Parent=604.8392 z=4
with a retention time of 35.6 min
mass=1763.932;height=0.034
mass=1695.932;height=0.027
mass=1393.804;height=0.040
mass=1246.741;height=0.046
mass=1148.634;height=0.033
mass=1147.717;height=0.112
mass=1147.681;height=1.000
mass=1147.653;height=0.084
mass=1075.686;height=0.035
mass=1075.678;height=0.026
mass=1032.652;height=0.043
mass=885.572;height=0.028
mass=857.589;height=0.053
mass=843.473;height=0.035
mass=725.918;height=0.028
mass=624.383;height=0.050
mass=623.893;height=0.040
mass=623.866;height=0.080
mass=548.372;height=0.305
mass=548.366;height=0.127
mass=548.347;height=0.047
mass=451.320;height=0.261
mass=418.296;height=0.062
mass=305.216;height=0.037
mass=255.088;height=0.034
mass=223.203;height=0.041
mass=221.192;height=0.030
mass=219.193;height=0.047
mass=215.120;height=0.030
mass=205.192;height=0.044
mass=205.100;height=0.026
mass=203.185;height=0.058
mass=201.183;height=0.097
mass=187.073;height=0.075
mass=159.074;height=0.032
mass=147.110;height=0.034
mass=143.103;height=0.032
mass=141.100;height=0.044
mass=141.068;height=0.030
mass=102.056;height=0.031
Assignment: (itraq8)-LRPTLFDVFGEDSSPK(itraq8)
Estimated confidence: near certain, 99%
Molecular formula: C96[13C]14H174N26[15N]2O32
Calculated mass: 2415.3259 Da
Precursor mass error: +0.7 ppm
Explained intensity: 61%
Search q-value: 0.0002
From protein: Peptidase C14 caspase domain-containing protein (Ahy_B01g056446, A0A445AYU9)
Species: Arachis hypogaea
Ion assignments: 451.320: y1 +K(itraq8) | 548.372: y2 +P | 418.296: b1 +(itraq8)-L | 885.572: b5 | 1032.652: b6 +F | 1147.681: b7 +D | 1246.741: b8 +V | 623.866: b8(2+) | 1393.804: b9 +F | 725.918: b10(2+) +G | 1763.932: b13-H2O | 857.589: a5 | 102.056: Imm-E

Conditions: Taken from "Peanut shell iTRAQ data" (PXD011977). Species sampled: Arachis hypogaea. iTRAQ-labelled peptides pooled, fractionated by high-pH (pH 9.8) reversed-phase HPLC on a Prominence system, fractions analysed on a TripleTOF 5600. Sample details: run type: fraction series; material: shell; extract: high-pH reversed-phase peptide fraction; itraq channels: mixed treatment conditions. The enzyme used for digestion was trypsin. Measurements were performed with TripleTOF 5600 as the instrument.